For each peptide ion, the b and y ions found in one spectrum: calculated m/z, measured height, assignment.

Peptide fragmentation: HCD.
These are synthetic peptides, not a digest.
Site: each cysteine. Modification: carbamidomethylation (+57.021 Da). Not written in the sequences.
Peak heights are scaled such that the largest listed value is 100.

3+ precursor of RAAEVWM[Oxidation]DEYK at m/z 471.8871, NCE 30
147.113: 11 y1
214.616: 1 b4++
228.146: 1 b2
299.183: 14 b3
310.176: 19 y2
351.144: 1 y5++
357.190: 3 b6++
428.225: 100 b4
430.708: 2 b7++
439.219: 6 y3
444.184: 4 y6++
527.294: 71 b5
554.246: 21 y4
701.281: 35 y5
713.373: 11 b6
887.360: 19 y6
975.435: 1 b8
986.429: 1 y7

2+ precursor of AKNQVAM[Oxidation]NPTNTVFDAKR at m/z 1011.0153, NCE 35
175.119: 47 y1
200.139: 36 b2
303.214: 8 y2
314.182: 22 b3
374.251: 100 y3
442.241: 17 b4
489.278: 18 y4
541.309: 20 b5
574.807: 3 y10++
593.288: 2 b11++
612.346: 11 b6
636.346: 25 y5
693.346: 2 b13++
705.346: 1 y12++
735.415: 14 y6
759.382: 5 b7
836.462: 12 y7
873.425: 8 b8
911.449: 2 y16++
950.505: 13 y8
975.497: 3 y17++
1051.553: 10 y9
1148.606: 95 y10
1262.649: 32 y11
1409.684: 8 y12
1480.721: 16 y13
1579.790: 4 y14
1707.848: 1 y15

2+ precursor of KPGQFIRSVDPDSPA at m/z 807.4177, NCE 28
187.108: 73 y2
226.155: 21 b2
274.140: 27 y3
486.219: 84 y5
564.812: 60 b10++
670.852: 90 b12++
714.367: 52 b13++
743.370: 22 y14++
762.894: 18 b14++
1013.589: 7 b9
1128.616: 100 b10
1340.696: 13 b12
1388.680: 17 y13
1427.728: 15 b13
1485.733: 14 y14

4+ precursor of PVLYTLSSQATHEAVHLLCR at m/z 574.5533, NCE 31
175.119: 12 y1
197.128: 96 b2
310.213: 38 b3
335.150: 5 y2
349.692: 15 y5++
436.228: 5 y11+++
448.234: 19 y3
473.276: 11 b4
507.925: 17 y13+++
536.935: 19 y14+++
561.318: 32 y4
567.795: 26 y9++
574.630: 19 y15+++
578.965: 5 b16+++
608.312: 30 y16+++
618.319: 30 y10++
653.838: 44 y11++
662.667: 34 y17+++
687.408: 9 b6
698.377: 18 y5
700.362: 45 y18+++
717.867: 16 y12++
733.384: 8 y19+++
761.383: 44 y13++
774.440: 29 b7
799.415: 6 b15++
804.899: 100 y14++
861.441: 42 y15++
868.482: 9 y7
911.965: 69 y16++
993.497: 23 y17++
997.525: 9 y8

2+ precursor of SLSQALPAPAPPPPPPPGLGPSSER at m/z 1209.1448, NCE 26
487.251: 14 b5
575.278: 3 y5
595.812: 2 y12++
600.335: 19 b6
632.300: 11 y6
644.338: 19 y13++
692.865: 4 y14++
697.388: 3 b7
741.391: 86 y15++
768.425: 13 b8
825.436: 10 y17++
909.481: 74 y19++
936.515: 36 b10
966.023: 18 y20++
996.511: 4 y10
1093.564: 12 y11
1130.620: 6 b12
1190.616: 18 y12
1227.673: 4 b13
1287.669: 15 y13
1324.726: 3 b14
1384.722: 18 y14
1481.775: 100 y15
1649.865: 34 y17
1817.954: 48 y19

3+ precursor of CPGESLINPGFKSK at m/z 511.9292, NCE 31
147.113: 5 y1
234.145: 5 y2
258.091: 4 b2
315.112: 4 b3
332.195: 50 y6++
362.240: 6 y3
389.216: 9 y7++
444.155: 12 b4
445.758: 1 y8++
509.308: 9 y4
531.187: 19 b5
545.816: 3 y10++
566.330: 25 y5
610.338: 1 y11++
638.848: 4 y12++
644.271: 63 b6
663.382: 100 y6
687.375: 6 y13++
694.337: 2 b13++
757.355: 21 b7
777.425: 29 y7
871.398: 6 b8
890.509: 4 y8
1090.625: 1 y10

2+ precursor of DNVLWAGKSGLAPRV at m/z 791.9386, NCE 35
230.077: 100 b2
274.187: 1 y2
329.146: 93 b3
371.240: 11 y3
442.230: 18 b4
442.277: 5 y4
442.769: 3 y9++
478.288: 5 y10++
555.361: 2 y5
571.327: 13 y11++
612.383: 12 y6
627.870: 11 y12++
677.404: 2 y13++
699.415: 26 y7
734.425: 1 y14++
827.510: 8 y8
884.531: 51 y9
955.568: 68 y10
971.495: 1 b9
1141.648: 54 y11
1212.637: 1 b12
1254.732: 16 y12
1353.800: 1 y13

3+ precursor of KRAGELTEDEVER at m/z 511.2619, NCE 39
175.119: 53 y1
202.119: 1 y3++
207.135: 1 b4++
271.656: 10 b5++
285.203: 6 b2
304.162: 32 y2
324.153: 1 y5++
328.198: 13 b6++
378.722: 6 b7++
403.230: 53 y3
413.262: 7 b4
439.199: 1 y7++
443.243: 4 b8++
500.757: 4 b9++
532.273: 68 y4
542.305: 83 b5
565.278: 1 b10++
647.299: 100 y5
655.389: 26 b6
702.342: 1 y12++
756.436: 6 b7
776.342: 59 y6
877.390: 29 y7
885.479: 2 b8
990.474: 2 y8
1000.506: 3 b9
1129.548: 1 b10

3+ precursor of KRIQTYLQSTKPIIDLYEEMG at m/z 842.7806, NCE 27
207.080: 43 y2
336.122: 8 y3
452.274: 5 b7++
465.165: 4 y4
516.303: 9 b8++
559.819: 3 b9++
610.343: 5 b10++
674.391: 9 b11++
704.855: 4 y12++
779.459: 11 b13++
790.457: 4 b6
836.001: 19 b14++
893.515: 45 b15++
903.541: 4 b7
950.057: 100 b16++
1031.588: 78 b17++
1031.600: 78 b8
1096.110: 42 b18++
1160.631: 84 b19++